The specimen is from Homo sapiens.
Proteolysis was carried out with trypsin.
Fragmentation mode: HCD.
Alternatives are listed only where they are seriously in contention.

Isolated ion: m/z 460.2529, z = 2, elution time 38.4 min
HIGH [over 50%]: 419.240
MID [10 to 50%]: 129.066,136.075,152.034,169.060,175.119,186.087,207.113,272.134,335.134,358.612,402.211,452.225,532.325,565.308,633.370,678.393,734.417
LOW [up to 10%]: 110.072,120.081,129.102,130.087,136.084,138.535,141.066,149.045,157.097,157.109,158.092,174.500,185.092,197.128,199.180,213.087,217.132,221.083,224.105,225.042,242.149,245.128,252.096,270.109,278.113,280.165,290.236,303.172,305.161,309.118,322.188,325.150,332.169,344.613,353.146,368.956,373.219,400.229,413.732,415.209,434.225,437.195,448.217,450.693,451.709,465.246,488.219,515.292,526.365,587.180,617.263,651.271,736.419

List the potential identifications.
GQTTLPFR (0.99)

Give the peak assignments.
- 120.081: F immonium
- 157.109: y1-H2O
- 158.092: a2
- 169.060: b2-NH3
- 175.119: y1
- 186.087: b2
- 217.132: internal PF-CO
- 245.128: internal PF
- 270.109: b3-NH3
- 305.161: y2-NH3
- 322.188: y2
- 402.211: y3-NH3
- 419.240: y3
- 515.292: y4-NH3
- 532.325: y4
- 633.370: y5
- 734.417: y6

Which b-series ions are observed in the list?
b2.

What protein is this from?
Structural maintenance of chromosomes protein 6 (SMC6, Q96SB8), residues 1073 to 1080.